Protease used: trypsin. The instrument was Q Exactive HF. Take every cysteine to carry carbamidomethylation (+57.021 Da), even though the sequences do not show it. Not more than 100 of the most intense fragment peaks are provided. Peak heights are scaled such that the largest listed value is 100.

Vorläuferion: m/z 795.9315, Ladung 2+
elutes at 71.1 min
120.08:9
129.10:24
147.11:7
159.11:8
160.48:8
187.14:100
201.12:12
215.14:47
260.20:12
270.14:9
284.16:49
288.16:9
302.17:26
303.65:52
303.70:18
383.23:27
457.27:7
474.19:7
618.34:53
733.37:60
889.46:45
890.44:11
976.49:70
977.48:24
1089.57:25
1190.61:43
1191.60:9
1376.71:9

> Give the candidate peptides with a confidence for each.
{"TISVTLSGVDGATEIK": "high, 99%"}

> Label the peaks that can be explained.
- y_1-18, 129.10
- y_1, 147.11
- a_2, 187.14
- internal IS, 201.12
- b_2, 215.14
- y_2, 260.20
- b_3-18, 284.16
- b_3, 302.17
- b_4-18, 383.23
- y_6, 618.34
- y_7, 733.37
- y_9, 889.46
- y_10, 976.49
- y_11, 1089.57
- y_12, 1190.61
- y_14, 1376.71

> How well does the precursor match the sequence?
theoretical_mz=795.9329; error=-1.7 ppm.